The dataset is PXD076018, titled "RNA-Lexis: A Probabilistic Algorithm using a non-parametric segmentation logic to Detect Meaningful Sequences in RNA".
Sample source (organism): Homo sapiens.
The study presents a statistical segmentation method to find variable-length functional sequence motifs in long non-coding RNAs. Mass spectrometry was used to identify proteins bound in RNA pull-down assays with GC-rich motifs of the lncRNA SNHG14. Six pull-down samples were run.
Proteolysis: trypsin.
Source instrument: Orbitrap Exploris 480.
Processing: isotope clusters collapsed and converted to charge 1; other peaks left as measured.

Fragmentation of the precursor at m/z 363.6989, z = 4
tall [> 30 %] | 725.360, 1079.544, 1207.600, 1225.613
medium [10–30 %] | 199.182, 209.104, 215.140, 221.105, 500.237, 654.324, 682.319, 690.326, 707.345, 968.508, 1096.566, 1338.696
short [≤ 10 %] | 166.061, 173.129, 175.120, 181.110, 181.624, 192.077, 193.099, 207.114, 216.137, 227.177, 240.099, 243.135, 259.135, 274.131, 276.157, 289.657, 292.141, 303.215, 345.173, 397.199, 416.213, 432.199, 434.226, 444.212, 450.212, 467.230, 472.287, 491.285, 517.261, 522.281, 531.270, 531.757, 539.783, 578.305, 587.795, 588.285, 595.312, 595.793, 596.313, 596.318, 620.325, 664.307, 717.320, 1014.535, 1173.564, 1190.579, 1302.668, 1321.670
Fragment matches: y3++ = 181.624, y4+ = 491.285, y5+ = 620.325, y7+ = 968.508, y8+ = 1096.566, y9+ = 1225.613, y10+ = 1338.696, b2+ = 227.177, y8-NH3+ = 1079.544, y8-H2O++ = 539.783, y9-H2O+ = 1207.600, y10-NH3+ = 1321.670, a2+ = 199.182, internal K[+57.0215]EE = 444.212
Putative IDs:
1. LLEQYK[+57.0215]EESKK, likely